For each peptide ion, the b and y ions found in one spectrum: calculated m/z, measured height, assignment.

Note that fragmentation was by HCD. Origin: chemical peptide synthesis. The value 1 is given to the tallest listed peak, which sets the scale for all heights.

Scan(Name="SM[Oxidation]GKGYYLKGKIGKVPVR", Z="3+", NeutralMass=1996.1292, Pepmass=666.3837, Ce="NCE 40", data={175.1190: (0.39, "y1"), 186.1237: (0.67, "y3 2+"), 235.0747: (0.17, "b2"), 274.1874: (0.02, "y2"), 292.0962: (0.04, "b3"), 328.2161: (0.02, "y6 2+"), 371.2401: (0.47, "y3"), 384.7581: (0.03, "y7 2+"), 420.1911: (0.02, "b4"), 448.8056: (0.02, "y8 2+"), 470.3085: (0.21, "y4"), 477.2126: (0.02, "b5"), 477.3164: (0.07, "y9 2+"), 541.3638: (0.11, "y10 2+"), 551.2735: (0.02, "b10 2+"), 597.9059: (0.05, "y11 2+"), 598.4035: (0.16, "y5"), 640.2759: (0.03, "b6"), 655.4250: (1.00, "y6"), 679.4376: (0.04, "y12 2+"), 760.9692: (0.03, "y13 2+"), 768.5090: (0.58, "y7"), 789.4799: (0.08, "y14 2+"), 803.3392: (0.02, "b7"), 882.0381: (0.04, "y16 2+"), 896.6040: (0.13, "y8"), 916.4233: (0.02, "b8"), 953.6255: (0.62, "y9"), 1081.7205: (0.22, "y10"), 1194.8044: (0.10, "y11"), 1357.8678: (0.04, "y12")})

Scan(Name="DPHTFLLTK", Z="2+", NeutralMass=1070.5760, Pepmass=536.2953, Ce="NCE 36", data={147.1128: (0.82, "y1"), 213.0870: (0.03, "b2"), 248.1605: (1.00, "y2"), 350.1459: (0.17, "b3"), 361.2445: (0.32, "y3"), 430.2554: (0.83, "y7 2+"), 451.1936: (0.09, "b4"), 474.3286: (0.18, "y4"), 478.7818: (0.31, "y8 2+"), 598.2620: (0.08, "b5"), 621.3970: (0.29, "y5"), 711.3461: (0.21, "b6"), 722.4447: (0.80, "y6"), 824.4301: (0.03, "b7"), 859.5036: (0.35, "y7")})

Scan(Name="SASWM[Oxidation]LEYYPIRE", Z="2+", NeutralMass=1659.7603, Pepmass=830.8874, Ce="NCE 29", data={159.0764: (0.13, "b2"), 417.2456: (0.12, "y3"), 432.1878: (0.07, "b4"), 514.2984: (1.00, "y4"), 579.2231: (0.08, "b5"), 615.2972: (0.07, "y9 2+"), 677.3617: (0.58, "y5"), 708.3369: (0.07, "y10 2+"), 840.4250: (0.73, "y6"), 969.4677: (0.75, "y7"), 1082.5516: (0.78, "y8"), 1229.5870: (0.36, "y9"), 1415.6664: (0.08, "y10"), 1502.6985: (0.06, "y11")})

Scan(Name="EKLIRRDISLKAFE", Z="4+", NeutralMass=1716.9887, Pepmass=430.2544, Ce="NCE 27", data={148.0604: (1.00, "y1"), 295.1288: (0.29, "y2"), 487.6243: (0.86, "y12 3+"), 524.3191: (0.29, "b13 3+"), 530.3226: (0.57, "y13 3+"), 612.8748: (0.29, "b10 2+"), 676.9222: (0.14, "b11 2+")})

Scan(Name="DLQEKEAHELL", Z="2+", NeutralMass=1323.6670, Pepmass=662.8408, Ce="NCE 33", data={132.1019: (0.09, "y1"), 229.1183: (0.25, "b2"), 245.1860: (0.14, "y2"), 357.1768: (0.14, "b3"), 374.2286: (0.02, "y3"), 476.2302: (0.68, "b8 2+"), 486.2195: (0.07, "b4"), 511.2875: (0.10, "y4"), 540.7515: (1.00, "b9 2+"), 548.7853: (0.05, "y9 2+"), 582.3246: (0.05, "y5"), 597.2935: (0.17, "b10 2+"), 605.3273: (0.04, "y10 2+"), 711.3672: (0.04, "y6"), 743.3570: (0.05, "b6"), 814.3941: (0.14, "b7"), 839.4622: (0.07, "y7"), 951.4531: (0.08, "b8"), 968.5048: (0.08, "y8"), 1080.4956: (0.06, "b9"), 1096.5634: (0.03, "y9")})

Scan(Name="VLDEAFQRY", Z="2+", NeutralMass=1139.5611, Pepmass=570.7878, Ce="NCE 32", data={182.0812: (0.05, "y1"), 213.1598: (0.20, "b2"), 328.1867: (0.06, "b3"), 338.1823: (0.04, "y2"), 457.2293: (0.01, "b4"), 466.2408: (0.08, "y3"), 613.3093: (0.18, "y4"), 684.3464: (0.25, "y5"), 813.3890: (0.29, "y6"), 928.4159: (1.00, "y7"), 1041.5000: (0.20, "y8")})

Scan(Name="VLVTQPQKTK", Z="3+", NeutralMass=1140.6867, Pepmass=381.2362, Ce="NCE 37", data={147.1128: (0.09, "y1"), 213.1598: (0.34, "b2"), 248.1605: (0.18, "y2"), 301.1870: (0.05, "y5 2+"), 312.2282: (0.02, "b3"), 376.2554: (0.31, "y3"), 415.7402: (0.02, "y7 2+"), 504.3140: (0.08, "y4"), 601.3668: (1.00, "y5"), 729.4254: (0.01, "y6"), 830.4730: (0.12, "y7")})